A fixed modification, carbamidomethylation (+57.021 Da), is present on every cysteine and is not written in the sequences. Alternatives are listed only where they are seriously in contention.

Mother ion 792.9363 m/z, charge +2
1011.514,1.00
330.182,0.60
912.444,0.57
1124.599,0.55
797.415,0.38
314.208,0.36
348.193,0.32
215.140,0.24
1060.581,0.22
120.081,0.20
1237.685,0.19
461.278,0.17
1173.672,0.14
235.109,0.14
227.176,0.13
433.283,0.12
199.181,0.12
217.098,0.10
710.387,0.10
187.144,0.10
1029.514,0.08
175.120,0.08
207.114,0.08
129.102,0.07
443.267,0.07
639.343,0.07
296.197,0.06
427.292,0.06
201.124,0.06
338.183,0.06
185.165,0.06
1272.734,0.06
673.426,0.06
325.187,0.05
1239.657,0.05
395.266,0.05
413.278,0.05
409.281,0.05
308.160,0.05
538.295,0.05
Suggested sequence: FSLLIVDSATSLYR
Assignment confidence: 99%
Other contenders: none found
PTMs: none
Molecular formula: C73H117N17O22
Calculated monoisotopic mass: 1583.8559 Da
Mass error: +1.3 ppm
Share of listed intensity explained: 82%
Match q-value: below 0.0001
From protein: DNA repair protein RAD51 (FUG_LOCUS257724, A0A4U9FG59)
Protein positions: 217-230
Observed mass: 1583.858 Da
Order not shown by the fragments: F1-S2, S11-L12
Labelled peaks:
1011.514,1.00 <y9>
330.182,0.60 <b3-H2O>
912.444,0.57 <y8>
1124.599,0.55 <y10>
797.415,0.38 <y7>
314.208,0.36 <internal-SLL>
348.193,0.32 <b3>
215.140,0.24 <unknown>
1060.581,0.22 <unknown>
120.081,0.20 <Imm-F>
1237.685,0.19 <y11>
461.278,0.17 <b4>
1173.672,0.14 <unknown>
235.109,0.14 <b2>
227.176,0.13 <internal-LL>
433.283,0.12 <a4>
199.181,0.12 <internal-LL-CO>
217.098,0.10 <b2-H2O>
710.387,0.10 <y6>
187.144,0.10 <unknown>
1029.514,0.08 <unknown>
175.120,0.08 <y1>
207.114,0.08 <a2>
129.102,0.07 <unknown>
443.267,0.07 <b4-H2O>
639.343,0.07 <y5>
296.197,0.06 <internal-SLL-H2O>
427.292,0.06 <internal-SLLI>
201.124,0.06 <internal-SL>
338.183,0.06 <y2>
185.165,0.06 <unknown>
1272.734,0.06 <unknown>
673.426,0.06 <b6>
325.187,0.05 <unknown>
1239.657,0.05 <unknown>
395.266,0.05 <unknown>
413.278,0.05 <unknown>
409.281,0.05 <unknown>
308.160,0.05 <unknown>
538.295,0.05 <y4>

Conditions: The biological material was derived from Fusarium graminearum. Sample details: extract: stress granule-enriched fraction. Proteins were subjected to digestion with trypsin. The instrument in this experiment was Q Exactive.